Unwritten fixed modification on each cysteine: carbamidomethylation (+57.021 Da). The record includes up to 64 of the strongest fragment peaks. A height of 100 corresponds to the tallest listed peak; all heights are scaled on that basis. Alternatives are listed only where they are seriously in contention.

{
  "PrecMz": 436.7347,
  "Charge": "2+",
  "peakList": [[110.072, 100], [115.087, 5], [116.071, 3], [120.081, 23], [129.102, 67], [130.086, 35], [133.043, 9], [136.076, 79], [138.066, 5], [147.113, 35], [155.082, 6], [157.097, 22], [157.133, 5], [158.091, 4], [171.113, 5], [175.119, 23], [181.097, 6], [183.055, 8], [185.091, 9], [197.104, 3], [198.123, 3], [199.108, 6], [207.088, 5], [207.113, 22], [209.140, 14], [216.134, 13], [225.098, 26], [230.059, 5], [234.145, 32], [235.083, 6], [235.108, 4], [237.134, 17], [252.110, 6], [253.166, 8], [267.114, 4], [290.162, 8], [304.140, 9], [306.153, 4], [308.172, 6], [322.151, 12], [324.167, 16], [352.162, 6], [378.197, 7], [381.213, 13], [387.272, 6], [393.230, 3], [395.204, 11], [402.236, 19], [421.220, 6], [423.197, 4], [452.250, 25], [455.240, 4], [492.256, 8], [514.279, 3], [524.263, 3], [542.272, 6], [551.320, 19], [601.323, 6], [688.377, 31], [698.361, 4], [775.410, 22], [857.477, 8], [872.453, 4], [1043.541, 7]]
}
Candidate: PSHVAFSK - 0.99
Modified residues: none
Theoretical neutral mass: 871.4552 Da
Error: -0.4 ppm
Share of listed intensity explained: 68%
Bond coverage: 7 of 7
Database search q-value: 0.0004
Measured neutral mass: 871.455 Da
Cleavage: one end was not made by the enzyme
Order not fixed by the main ion series: none
Assignments: H immonium at 110.072 | F immonium at 120.081 | y(1)-H2O at 129.102 | y(1)-NH3 at 130.086 | y(1) at 147.113 | a(2) at 157.097 | int(VA) at 171.113 | b(2) at 185.091 | int(SH-CO) at 197.104 | int(SH-H2O) at 207.088 | int(FS-CO) at 207.113 | int(HV-CO) at 209.140 | y(2)-H2O at 216.134 | int(SH) at 225.098 | y(2) at 234.145 | int(FS) at 235.108 | int(HV) at 237.134 | b(3)-H2O at 304.140 | int(HVA) at 308.172 | b(3) at 322.151 | int(SHV) at 324.167 | y(3) at 381.213 | int(SHVA) at 395.204 | b(4) at 421.220 | y(4) at 452.250 | int(HVAF) at 455.240 | b(5) at 492.256 | y(5) at 551.320 | y(6) at 688.377 | y(7) at 775.410

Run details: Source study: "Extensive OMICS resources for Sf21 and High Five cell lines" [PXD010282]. Species in the dataset: Spodoptera frugiperda and Trichoplusia ni. The sample: strain: Sf21; material: cells; extract: tryptic peptides, high pH reversed-phase prefractionated; method: MaxQuant Andromeda peak list, HCD FTMS. For digestion, trypsin was used. Fragment peaks have been charge-reduced to 1+ wherever their charge could be determined.